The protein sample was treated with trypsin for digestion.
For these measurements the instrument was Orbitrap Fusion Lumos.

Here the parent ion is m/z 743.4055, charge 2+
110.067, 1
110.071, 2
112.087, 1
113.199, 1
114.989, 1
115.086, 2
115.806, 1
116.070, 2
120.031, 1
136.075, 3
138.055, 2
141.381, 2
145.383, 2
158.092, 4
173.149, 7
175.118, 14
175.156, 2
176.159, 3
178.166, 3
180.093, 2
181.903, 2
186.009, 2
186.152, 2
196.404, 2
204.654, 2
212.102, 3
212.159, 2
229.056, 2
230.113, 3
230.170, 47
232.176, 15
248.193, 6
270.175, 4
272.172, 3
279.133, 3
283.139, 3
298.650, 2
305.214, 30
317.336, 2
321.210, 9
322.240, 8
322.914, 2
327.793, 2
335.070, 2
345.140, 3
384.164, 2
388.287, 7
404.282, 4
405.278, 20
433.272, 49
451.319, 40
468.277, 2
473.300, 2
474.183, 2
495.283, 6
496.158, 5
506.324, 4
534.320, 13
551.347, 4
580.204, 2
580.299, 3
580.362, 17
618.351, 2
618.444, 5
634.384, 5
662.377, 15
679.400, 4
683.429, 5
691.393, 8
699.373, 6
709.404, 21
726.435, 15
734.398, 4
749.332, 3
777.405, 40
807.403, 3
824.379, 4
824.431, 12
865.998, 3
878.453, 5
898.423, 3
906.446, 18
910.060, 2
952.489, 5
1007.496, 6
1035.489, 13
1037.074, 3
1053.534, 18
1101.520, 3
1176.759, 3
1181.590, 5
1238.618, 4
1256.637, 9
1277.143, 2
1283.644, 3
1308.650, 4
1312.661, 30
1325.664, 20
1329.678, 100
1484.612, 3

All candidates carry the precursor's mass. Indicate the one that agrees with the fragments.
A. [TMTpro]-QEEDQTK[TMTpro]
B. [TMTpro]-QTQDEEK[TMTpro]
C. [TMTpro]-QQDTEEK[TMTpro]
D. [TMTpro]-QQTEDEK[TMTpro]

[TMTpro]-QTQDEEK[TMTpro] (B).

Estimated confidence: 99%
Peaks accounted for: 451.319 [y1] | 580.362 [y2] | 709.404 [y3] | 824.431 [y4] | 952.489 [y5] | 1053.534 [y6] | 433.272 [b1] | 534.320 [b2] | 662.377 [b3] | 777.405 [b4] | 906.446 [b5] | 1035.489 [b6] | 691.393 [y3-H2O] | 807.403 [y4-NH3] | 405.278 [a1] | 506.324 [a2] | 634.384 [a3] | 878.453 [a5] | 1007.496 [a6] | 734.398 [p-H2O++] | 345.140 [internal-TQD] | 474.183 [internal-TQDE] | 305.214 [cleaved tag]